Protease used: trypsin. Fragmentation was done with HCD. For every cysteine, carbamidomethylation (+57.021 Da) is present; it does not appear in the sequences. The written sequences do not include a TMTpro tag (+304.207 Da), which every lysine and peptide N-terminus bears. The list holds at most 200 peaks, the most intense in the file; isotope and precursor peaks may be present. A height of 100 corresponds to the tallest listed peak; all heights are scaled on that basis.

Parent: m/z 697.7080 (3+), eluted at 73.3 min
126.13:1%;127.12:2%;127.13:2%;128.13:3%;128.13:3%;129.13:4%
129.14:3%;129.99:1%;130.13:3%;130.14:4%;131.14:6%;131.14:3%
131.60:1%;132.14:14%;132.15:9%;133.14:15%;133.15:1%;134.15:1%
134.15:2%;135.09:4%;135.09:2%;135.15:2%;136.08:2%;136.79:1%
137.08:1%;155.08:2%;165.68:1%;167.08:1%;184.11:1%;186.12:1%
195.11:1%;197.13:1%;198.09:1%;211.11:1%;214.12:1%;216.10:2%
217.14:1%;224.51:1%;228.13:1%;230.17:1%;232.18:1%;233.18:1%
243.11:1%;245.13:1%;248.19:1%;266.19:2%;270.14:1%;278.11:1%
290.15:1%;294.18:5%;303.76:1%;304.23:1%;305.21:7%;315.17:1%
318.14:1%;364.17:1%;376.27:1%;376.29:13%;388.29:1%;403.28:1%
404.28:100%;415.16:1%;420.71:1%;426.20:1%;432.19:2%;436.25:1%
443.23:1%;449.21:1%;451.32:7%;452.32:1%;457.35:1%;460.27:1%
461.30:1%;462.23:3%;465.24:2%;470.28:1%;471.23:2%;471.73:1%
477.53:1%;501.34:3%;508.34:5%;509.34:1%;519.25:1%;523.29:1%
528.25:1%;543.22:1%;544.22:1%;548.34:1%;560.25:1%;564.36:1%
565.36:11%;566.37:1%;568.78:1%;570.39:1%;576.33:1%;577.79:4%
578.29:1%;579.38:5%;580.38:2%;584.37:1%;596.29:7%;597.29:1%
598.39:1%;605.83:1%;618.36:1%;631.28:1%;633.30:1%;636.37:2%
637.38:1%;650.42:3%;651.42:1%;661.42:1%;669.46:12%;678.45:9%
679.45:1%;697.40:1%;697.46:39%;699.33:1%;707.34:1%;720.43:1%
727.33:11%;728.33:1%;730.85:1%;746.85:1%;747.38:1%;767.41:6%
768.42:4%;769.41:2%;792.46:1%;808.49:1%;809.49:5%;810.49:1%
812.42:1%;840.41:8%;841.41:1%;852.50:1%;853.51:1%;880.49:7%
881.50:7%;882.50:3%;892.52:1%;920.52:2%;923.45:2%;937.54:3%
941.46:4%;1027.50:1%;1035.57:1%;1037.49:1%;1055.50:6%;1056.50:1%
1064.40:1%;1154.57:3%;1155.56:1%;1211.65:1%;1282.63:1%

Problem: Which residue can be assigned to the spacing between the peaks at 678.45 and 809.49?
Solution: The two peaks differ by 131.04; this matches methionine (M), residue mass 131.04.

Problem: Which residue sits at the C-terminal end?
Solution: It is lysine (K).

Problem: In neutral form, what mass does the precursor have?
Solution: Neutral mass: 2090.102 Da; formula: (m/z − 1.00728) × 3.

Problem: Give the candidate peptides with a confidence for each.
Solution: CMMLTNVQMLNK
Reliability: high, 99%

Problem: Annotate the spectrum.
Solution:
126.13,reporter ion
127.12,reporter ion
127.13,reporter ion
128.13,reporter ion
128.13,reporter ion
129.13,reporter ion
129.14,reporter ion
130.13,reporter ion
130.14,reporter ion
131.14,reporter ion
131.14,reporter ion
132.14,reporter ion
132.15,reporter ion
133.14,reporter ion
133.15,reporter ion
134.15,reporter ion
134.15,reporter ion
135.15,reporter ion
305.21,intact tag
315.17,int. TNV
443.23,int. TNVQ
451.32,y1
452.32,y1 isotope
465.24,b1
548.34,y2-NH3
565.36,y2
566.37,y2 isotope
596.29,b2
597.29,b2 isotope
661.42,y3-NH3
678.45,y3
679.45,y3 isotope
699.33,a3
727.33,b3
728.33,b3 isotope
792.46,y4-NH3
809.49,y4
810.49,y4 isotope
812.42,a4
840.41,b4
841.41,b4 isotope
920.52,y5-NH3
923.45,b5-H2O
937.54,y5
941.46,b5
1027.50,a6
1037.49,b6-H2O
1055.50,b6
1056.50,b6 isotope
1154.57,b7
1155.56,b7 isotope
1282.63,b8

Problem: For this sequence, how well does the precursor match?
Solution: Taking 697.7075 as the calculated m/z, the error equals +0.8 ppm.

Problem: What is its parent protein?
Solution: Protein furry homolog (Fry, E9Q8I9), residues 577 to 588.